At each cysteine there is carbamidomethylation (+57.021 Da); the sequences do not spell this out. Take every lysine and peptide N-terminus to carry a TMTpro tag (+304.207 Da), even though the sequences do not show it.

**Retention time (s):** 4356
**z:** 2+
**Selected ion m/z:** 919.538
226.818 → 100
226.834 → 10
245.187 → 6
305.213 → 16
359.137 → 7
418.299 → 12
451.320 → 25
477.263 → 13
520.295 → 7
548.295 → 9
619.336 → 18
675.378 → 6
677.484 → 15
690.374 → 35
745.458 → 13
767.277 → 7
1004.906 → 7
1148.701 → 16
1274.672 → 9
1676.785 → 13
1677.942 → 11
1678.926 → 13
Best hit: GDAAAPTCILLK - very strong, 99%
Monoisotopic mass: 1837.0629 Da | Intensity explained: 44% | Bond coverage: 7 of 11 | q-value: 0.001 | Neutral mass: 1837.061 Da | Order taken from the database: G1-D2, P6-I9
Annotated peaks:
m/z 305.21: tag ion
m/z 359.14: int. PTC
m/z 451.32: y1+
m/z 477.26: b2+
m/z 548.30: b3+
m/z 619.34: b4+
m/z 677.48: y3+
m/z 690.37: b5+
m/z 1148.70: y7+
m/z 1274.67: b10+

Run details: Digested with trypsin. Measured on Orbitrap Fusion Lumos.